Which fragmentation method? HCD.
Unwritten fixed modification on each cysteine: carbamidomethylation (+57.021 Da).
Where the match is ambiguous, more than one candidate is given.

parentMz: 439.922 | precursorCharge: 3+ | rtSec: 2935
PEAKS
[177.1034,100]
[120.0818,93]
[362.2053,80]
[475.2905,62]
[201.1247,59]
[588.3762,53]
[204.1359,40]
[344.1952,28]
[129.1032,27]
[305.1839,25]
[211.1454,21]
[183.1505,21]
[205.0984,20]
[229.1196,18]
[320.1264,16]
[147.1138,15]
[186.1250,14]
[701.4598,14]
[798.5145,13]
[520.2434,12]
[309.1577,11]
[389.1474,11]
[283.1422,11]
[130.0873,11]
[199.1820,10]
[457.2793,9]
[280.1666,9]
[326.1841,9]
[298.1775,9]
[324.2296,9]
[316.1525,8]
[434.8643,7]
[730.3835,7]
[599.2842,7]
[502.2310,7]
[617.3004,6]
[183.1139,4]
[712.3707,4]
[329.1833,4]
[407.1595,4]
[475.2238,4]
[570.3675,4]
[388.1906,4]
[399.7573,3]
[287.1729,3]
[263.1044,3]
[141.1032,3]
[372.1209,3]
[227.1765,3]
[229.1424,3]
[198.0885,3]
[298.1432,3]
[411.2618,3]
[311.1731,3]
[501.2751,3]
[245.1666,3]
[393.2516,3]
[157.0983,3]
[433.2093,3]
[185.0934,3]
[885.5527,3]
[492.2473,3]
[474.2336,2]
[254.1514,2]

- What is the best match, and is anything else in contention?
  GFDLSPLLLGTGK (99%)

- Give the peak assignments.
  147.11	y1
204.14	y2
305.18	y3
362.21	y4
475.29	y5
588.38	y6
701.46	y7
798.51	y8
399.76	y8^2
885.55	y9
205.10	b2
320.13	b3
433.21	b4
520.24	b5
617.30	b6
730.38	b7
129.10	y1-18
130.09	y1-17
186.13	y2-18
287.17	y3-18
344.20	y4-18
457.28	y5-18
229.14	y5-18^2
570.37	y6-18
502.23	b5-18
599.28	b6-18
712.37	b7-18
177.10	a2
492.25	a5
157.10	int(SP-28)
183.11	int(LS-18)
183.15	int(PL-28)
185.09	int(SP)
199.18	int(LL-28)
201.12	int(LS)
211.15	int(PL)
227.18	int(LL)
229.12	int(DL)
263.10	int(FD)
280.17	int(LSP-18)
298.14	int(DLS-18)
298.18	int(LSP)
316.15	int(DLS)
324.23	int(PLL)
329.18	int(LGTG)
411.26	int(LSPL)
120.08	Imm-F

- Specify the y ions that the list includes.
  y1, y2, y3, y4, y5, y6, y7, y8 and y9.

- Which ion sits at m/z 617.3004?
  The ion b6 accounts for m/z 617.3004: the first 6 residues (GFDLSP), charge 1+.

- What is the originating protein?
  Arylsulfatase A (ARSA, P15289), residues 355 to 367.